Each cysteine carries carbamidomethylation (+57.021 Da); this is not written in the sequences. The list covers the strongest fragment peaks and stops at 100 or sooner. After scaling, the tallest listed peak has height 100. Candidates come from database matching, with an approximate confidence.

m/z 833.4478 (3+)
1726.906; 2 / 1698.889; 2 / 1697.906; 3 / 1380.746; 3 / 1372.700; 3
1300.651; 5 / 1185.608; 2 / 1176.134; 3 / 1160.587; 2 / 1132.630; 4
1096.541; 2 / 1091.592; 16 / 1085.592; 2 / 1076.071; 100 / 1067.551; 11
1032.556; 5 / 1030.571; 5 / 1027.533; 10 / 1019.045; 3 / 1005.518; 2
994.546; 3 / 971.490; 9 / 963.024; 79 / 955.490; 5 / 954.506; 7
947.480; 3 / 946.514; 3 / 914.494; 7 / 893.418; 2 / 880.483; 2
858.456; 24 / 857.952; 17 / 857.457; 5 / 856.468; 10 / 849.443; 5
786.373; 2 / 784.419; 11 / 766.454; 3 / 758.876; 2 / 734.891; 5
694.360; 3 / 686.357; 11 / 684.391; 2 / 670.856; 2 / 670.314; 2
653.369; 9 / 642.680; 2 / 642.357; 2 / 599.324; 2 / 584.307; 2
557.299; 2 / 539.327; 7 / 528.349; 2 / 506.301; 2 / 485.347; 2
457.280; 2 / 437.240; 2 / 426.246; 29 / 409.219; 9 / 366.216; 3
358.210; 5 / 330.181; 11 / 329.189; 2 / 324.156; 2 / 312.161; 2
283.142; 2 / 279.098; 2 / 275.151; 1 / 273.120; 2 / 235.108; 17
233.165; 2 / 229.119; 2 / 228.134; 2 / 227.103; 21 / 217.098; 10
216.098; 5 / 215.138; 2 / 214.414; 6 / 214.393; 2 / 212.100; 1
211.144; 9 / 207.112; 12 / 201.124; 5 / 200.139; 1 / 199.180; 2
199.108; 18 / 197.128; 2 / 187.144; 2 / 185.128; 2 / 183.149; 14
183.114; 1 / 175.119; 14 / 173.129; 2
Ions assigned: no ion series assigned
Best match: unassigned
Precursor neutral mass: 2497.322 Da

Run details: Sample species: Dreissena polymorpha. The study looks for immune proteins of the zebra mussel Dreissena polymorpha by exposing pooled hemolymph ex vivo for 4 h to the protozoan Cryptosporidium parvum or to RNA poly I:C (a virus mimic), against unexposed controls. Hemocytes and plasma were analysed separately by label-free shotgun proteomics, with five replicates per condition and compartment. Proteins were digested with trypsin. Spectrometer: Q Exactive HF.